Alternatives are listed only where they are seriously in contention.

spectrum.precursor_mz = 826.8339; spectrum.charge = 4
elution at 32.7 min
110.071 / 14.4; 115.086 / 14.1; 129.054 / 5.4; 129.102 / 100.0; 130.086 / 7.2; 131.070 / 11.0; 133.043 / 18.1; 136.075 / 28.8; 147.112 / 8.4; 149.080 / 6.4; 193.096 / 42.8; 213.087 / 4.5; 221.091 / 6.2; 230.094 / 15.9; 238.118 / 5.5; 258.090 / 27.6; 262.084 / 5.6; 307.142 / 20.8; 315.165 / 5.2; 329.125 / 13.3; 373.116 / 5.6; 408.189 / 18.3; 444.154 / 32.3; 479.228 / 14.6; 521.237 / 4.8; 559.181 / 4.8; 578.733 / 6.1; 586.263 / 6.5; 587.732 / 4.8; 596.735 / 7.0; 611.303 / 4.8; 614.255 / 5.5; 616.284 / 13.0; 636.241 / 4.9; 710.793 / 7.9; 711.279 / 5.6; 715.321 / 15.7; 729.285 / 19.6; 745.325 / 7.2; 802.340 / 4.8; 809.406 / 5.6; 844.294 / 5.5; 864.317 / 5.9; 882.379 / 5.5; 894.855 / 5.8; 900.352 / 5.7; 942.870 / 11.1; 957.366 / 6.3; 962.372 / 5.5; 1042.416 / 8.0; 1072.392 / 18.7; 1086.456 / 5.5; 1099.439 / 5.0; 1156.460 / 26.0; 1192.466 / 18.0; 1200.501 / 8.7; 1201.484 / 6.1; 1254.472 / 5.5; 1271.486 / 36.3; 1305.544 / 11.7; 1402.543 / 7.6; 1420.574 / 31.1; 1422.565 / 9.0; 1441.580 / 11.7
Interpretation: GYKGDGHSC[Carbamidomethyl]TEIDPC[Carbamidomethyl]ADGLN[Deamidated]GGC[Carbamidomethyl]HEHATC[Carbamidomethyl]K, probability 99%
Mods: carbamidomethylation on C9, carbamidomethylation on C15, deamidation on N20, carbamidomethylation on C23 and carbamidomethylation on C29
Chemical formula: C131H198N42O51S4
Share of listed intensity explained: 79%
Bonds covered: 20 of 29
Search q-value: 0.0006
From protein: Stabilin-2 (STAB2, Q8WWQ8)
Location: 2113-2142
Organism: Homo sapiens
Measured neutral mass: 3303.306 Da
What each peak is:
110.071 / 14.4 = immonium H; 115.086 / 14.1 = unassigned; 129.054 / 5.4 = unassigned; 129.102 / 100.0 = y1-H2O; 130.086 / 7.2 = y1-NH3; 131.070 / 11.0 = unassigned; 133.043 / 18.1 = immonium C(cam); 136.075 / 28.8 = immonium Y; 147.112 / 8.4 = y1; 149.080 / 6.4 = unassigned; 193.096 / 42.8 = a2; 213.087 / 4.5 = int. DP; 221.091 / 6.2 = b2; 230.094 / 15.9 = int. PC[Carbamidomethyl]-CO; 238.118 / 5.5 = unassigned; 258.090 / 27.6 = int. PC[Carbamidomethyl]; 262.084 / 5.6 = int. C[Carbamidomethyl]T; 307.142 / 20.8 = y2; 315.165 / 5.2 = unassigned; 329.125 / 13.3 = int. PC[Carbamidomethyl]A; 373.116 / 5.6 = int. DPC[Carbamidomethyl]; 408.189 / 18.3 = y3; 444.154 / 32.3 = int. DPC[Carbamidomethyl]A; 479.228 / 14.6 = y4; 521.237 / 4.8 = b5; 559.181 / 4.8 = unassigned; 578.733 / 6.1 = y10++; 586.263 / 6.5 = unassigned; 587.732 / 4.8 = b11-H2O++; 596.735 / 7.0 = b11++; 611.303 / 4.8 = unassigned; 614.255 / 5.5 = int. PC[Carbamidomethyl]ADGL; 616.284 / 13.0 = y5; 636.241 / 4.9 = y11++; 710.793 / 7.9 = b13++; 711.279 / 5.6 = unassigned; 715.321 / 15.7 = b7; 729.285 / 19.6 = unassigned; 745.325 / 7.2 = y6; 802.340 / 4.8 = b8; 809.406 / 5.6 = unassigned; 844.294 / 5.5 = unassigned; 864.317 / 5.9 = unassigned; 882.379 / 5.5 = y7; 894.855 / 5.8 = unassigned; 900.352 / 5.7 = unassigned; 942.870 / 11.1 = y17++; 957.366 / 6.3 = unassigned; 962.372 / 5.5 = b9; 1042.416 / 8.0 = y8; 1072.392 / 18.7 = unassigned; 1086.456 / 5.5 = unassigned; 1099.439 / 5.0 = y9; 1156.460 / 26.0 = y10; 1192.466 / 18.0 = b11; 1200.501 / 8.7 = unassigned; 1201.484 / 6.1 = unassigned; 1254.472 / 5.5 = y11-NH3; 1271.486 / 36.3 = y11; 1305.544 / 11.7 = b12; 1402.543 / 7.6 = b13-H2O; 1420.574 / 31.1 = b13; 1422.565 / 9.0 = unassigned; 1441.580 / 11.7 = y13

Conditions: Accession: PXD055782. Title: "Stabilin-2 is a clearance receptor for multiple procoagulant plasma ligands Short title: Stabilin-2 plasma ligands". The sample derives from Homo sapiens. The proteins were cleaved with trypsin. The mass spectrometer used was Q Exactive, with HCD as the fragmentation method.